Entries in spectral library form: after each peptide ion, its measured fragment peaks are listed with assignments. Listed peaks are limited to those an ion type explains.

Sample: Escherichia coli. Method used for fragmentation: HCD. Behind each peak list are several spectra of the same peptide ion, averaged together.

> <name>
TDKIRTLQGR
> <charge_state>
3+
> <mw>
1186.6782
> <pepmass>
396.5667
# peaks
84.045 -- 222 "imm(Q-NH3)",
84.081 -- 332 "imm(K-NH3)",
86.097 -- 1000 "imm(L/I)",
101.071 -- 48 "imm(Q)",
112.087 -- 44 "imm(R-NH3)",
158.092 -- 42 "y1-NH3",
175.119 -- 215 "y1",
189.087 -- 79 "a2",
217.082 -- 60 "b2",
324.541 -- 43 "y8+++",
360.199 -- 74 "y3",
362.885 -- 50 "y9+++",
365.720 -- 43 "y6++",
390.563 -- 78 "parent-H2O+++",
422.262 -- 210 "y7++",
477.796 -- 46 "y8-NH3++",
486.309 -- 394 "y8++",
543.822 -- 284 "y9++"
Estimated probability: 0.99

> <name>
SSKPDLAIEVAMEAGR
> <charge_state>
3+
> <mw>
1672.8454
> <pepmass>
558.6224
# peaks
143.081 -- 120 "b3-H2O++",
143.118 -- 181 "internal VA-CO",
158.092 -- 248 "y1-NH3",
171.113 -- 171 "internal VA",
175.119 -- 1000 "y1",
201.087 -- 170 "internal EA",
213.087 -- 114 "internal PD",
215.139 -- 191 "internal IE-CO",
225.123 -- 100 "internal IE-H2O",
232.140 -- 99 "y2",
243.133 -- 141 "internal IE",
261.091 -- 85 "internal ME",
296.161 -- 111 "internal AIE-H2O",
314.171 -- 157 "internal AIE",
397.209 -- 166 "internal PDLA",
432.220 -- 398 "y4",
563.260 -- 630 "y5",
628.327 -- 103 "b6",
634.297 -- 800 "y6",
681.354 -- 130 "b7-H2O",
699.367 -- 384 "b7",
733.364 -- 361 "y7",
812.450 -- 159 "b8",
862.408 -- 200 "y8",
941.487 -- 291 "b9"
Estimated probability: 0.99